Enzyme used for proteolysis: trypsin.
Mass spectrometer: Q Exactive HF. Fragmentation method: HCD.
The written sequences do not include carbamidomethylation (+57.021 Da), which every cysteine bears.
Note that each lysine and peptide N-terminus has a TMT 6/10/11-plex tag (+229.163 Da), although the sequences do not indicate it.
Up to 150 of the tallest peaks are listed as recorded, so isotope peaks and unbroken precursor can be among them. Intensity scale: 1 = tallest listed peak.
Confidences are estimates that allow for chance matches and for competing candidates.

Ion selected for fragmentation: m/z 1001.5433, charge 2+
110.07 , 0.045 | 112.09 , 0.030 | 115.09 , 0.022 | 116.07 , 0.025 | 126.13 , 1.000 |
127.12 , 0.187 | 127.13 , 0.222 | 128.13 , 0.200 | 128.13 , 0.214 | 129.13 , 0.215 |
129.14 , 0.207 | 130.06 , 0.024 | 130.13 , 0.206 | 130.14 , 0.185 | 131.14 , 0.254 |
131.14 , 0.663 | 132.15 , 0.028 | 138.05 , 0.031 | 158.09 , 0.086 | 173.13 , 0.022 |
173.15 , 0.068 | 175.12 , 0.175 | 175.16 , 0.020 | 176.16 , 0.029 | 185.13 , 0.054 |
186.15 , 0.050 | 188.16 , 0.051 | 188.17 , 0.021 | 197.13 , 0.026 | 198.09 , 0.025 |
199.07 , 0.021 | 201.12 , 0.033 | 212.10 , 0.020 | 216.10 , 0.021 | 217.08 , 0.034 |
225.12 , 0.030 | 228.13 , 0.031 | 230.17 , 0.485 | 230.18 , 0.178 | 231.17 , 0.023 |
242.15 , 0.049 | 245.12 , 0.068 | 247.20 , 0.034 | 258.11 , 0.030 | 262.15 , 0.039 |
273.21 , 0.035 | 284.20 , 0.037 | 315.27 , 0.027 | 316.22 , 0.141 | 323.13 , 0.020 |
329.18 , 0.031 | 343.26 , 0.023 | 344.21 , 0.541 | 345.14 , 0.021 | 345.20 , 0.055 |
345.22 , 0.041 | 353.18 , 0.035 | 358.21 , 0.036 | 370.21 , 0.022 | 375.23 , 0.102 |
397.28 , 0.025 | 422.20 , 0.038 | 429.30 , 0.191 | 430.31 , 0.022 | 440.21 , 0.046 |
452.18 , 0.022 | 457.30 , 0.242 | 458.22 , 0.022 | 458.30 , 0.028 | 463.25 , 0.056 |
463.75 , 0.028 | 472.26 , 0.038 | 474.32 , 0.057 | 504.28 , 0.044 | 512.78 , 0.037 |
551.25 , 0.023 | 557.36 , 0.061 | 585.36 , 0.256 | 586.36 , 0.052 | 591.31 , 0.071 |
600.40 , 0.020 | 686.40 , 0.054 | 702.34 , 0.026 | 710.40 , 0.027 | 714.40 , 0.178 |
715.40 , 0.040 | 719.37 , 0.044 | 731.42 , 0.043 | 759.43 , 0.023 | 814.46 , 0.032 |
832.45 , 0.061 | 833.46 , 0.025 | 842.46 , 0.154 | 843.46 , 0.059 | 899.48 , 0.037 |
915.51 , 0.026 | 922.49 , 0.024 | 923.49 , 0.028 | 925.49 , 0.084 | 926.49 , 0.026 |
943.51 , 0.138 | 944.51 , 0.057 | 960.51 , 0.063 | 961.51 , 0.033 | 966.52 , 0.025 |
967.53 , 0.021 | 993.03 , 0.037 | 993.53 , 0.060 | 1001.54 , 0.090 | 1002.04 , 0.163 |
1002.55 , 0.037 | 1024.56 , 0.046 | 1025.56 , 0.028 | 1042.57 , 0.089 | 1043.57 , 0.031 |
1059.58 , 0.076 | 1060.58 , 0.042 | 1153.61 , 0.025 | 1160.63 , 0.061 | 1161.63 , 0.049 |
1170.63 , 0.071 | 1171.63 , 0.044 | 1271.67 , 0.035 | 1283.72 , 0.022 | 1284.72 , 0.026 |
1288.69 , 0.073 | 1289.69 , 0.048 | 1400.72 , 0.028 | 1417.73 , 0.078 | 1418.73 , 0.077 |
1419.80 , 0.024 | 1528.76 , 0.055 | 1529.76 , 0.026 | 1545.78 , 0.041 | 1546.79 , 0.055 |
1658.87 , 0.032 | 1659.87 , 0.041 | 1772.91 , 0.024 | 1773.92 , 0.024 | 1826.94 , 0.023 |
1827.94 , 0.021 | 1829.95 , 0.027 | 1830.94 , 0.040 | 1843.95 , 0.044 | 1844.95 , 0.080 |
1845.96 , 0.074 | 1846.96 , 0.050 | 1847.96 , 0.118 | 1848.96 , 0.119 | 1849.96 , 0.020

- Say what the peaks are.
  126.13 tag reporter, 131.14 tag reporter, 344.21 b1, 230.17 intact tag, 585.36 b3, 131.14 tag reporter, 457.30 b2, 127.13 tag reporter, 129.13 tag reporter, 128.13 tag reporter, 129.14 tag reporter, 130.13 tag reporter, 128.13 tag reporter, 429.30 a2, 127.12 tag reporter, 130.14 tag reporter, 714.40 b4, 175.12 y1, 1002.04 p^2+ isotope, 842.46 b5, 316.22 a1, 943.51 b6, 375.23 y3, 1001.54 p^2+, 1042.57 b7, 158.09 y1-NH3, 925.49 b6-H2O, 1417.73 y12, 1418.73 y12 isotope, 1059.58 y9, 1288.69 y11, 591.31 y5, 1170.63 b8, 245.12 y2-NH3, 960.51 y8, 1160.63 y10, 557.36 a3, 832.45 y7, 993.53 p-NH3^2+ isotope, 843.46 b5 isotope, 944.51 b6 isotope, 1546.79 y13 isotope, 1528.76 y13-NH3, 686.40 a4, 586.36 b3 isotope, 1161.63 y10 isotope, 242.15 internal-LQ, 1289.69 y11 isotope, 1024.56 b7-H2O, 719.37 y6, 504.28 y4, 1171.63 b8 isotope, 1060.58 y9 isotope, 1545.78 y13, 345.22 b1 isotope, 1659.87 y14 isotope, 715.40 b4 isotope, 262.15 y2, 1002.55 p^2+ 2nd isotope, 993.03 p-NH3^2+, 358.21 y3-NH3, 1271.67 y11-NH3, 217.08 internal-SE, 961.51 y8 isotope, 201.12 internal-TV, 1658.87 y14, 814.46 a5, 1043.57 b7 isotope, 329.18 internal-QTV, 228.13 internal-VQ, 258.11 internal-QE, 112.09 imm R-NH3, 458.30 b2 isotope, 132.15 tag reporter isotope, 1529.76 y13-NH3 isotope, 915.51 a6, 926.49 b6-H2O isotope, 702.34 y6-NH3, 1284.72 b9 isotope, 833.46 y7 isotope, 1153.61 b8-NH3, 198.09 internal-QS-H2O, 231.17 intact tag isotope, 430.31 a2 isotope, 458.22 internal-EQTV, 173.13 internal-TV-CO, 1283.72 b9, 370.21 internal-QLQ, 216.10 internal-QS, 345.14 internal-QSE, 199.07 internal-SE-H2O

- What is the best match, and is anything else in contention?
  - NLQEQTVQLQSELSR - confident, 99%

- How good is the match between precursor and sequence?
  Since the calculated m/z is 1001.5420, the error works out to +1.3 ppm.

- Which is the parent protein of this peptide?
  Nucleoprotein TPR (TPR, P12270), residues 1513 to 1527.

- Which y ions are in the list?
  y1, y2, y3, y4, y5, y6, y7, y8, y9, y10, y11, y12, y13 and y14.

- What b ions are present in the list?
  b1, b2, b3, b4, b5, b6, b7, b8 and b9.